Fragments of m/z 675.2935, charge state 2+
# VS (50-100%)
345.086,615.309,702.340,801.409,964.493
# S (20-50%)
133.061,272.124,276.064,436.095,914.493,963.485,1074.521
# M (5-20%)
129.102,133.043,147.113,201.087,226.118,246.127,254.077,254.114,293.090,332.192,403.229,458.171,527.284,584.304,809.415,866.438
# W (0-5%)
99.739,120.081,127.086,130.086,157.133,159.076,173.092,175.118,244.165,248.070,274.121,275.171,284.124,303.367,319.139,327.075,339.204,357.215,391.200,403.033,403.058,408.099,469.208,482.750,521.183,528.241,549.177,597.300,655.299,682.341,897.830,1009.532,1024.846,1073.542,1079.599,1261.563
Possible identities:
1) DC(cam)C(cam)IVSPDAGGAK (99%)
Modified residues: carbamidomethylation on C2 and carbamidomethylation on C3; Elemental formula: C53H88N16O21S2; Monoisotopic mass: 1348.5751 Da; Mass error: -2.0 ppm; Bond coverage: 9 of 12; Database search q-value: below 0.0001; Source protein: ribose-phosphate diphosphokinase (G4VE33); Location: 164-176; Species: Schistosoma mansoni; Neutral mass: 1348.572 Da
Annotation: y1 147.113, y3 275.171, y4 332.192, y5 403.229, y7 615.309, y8 702.340, y9 801.409, y10 914.493, y11 1074.521, b2 276.064, b3 436.095, b4 549.177, y1-18 129.102, y1-17 130.086, y7-18 597.300, a2 248.070, a3 408.099, a4 521.183, C(cam)I-28 internal 246.127, C(cam)I internal 274.121, PDA internal 284.124, immonium C(cam) 133.043
Further peaks fit a co-eluting peptide: EAAIPGPQGPPGEK (2+), giving b2 201.087, b3 272.124, y5 527.284, y6 584.304, y8 809.415, y9 866.438, y10 963.485

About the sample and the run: Taxonomy: Schistosoma mansoni. Proteins were digested with trypsin. Tandem mass spectra were obtained on Q Exactive HF.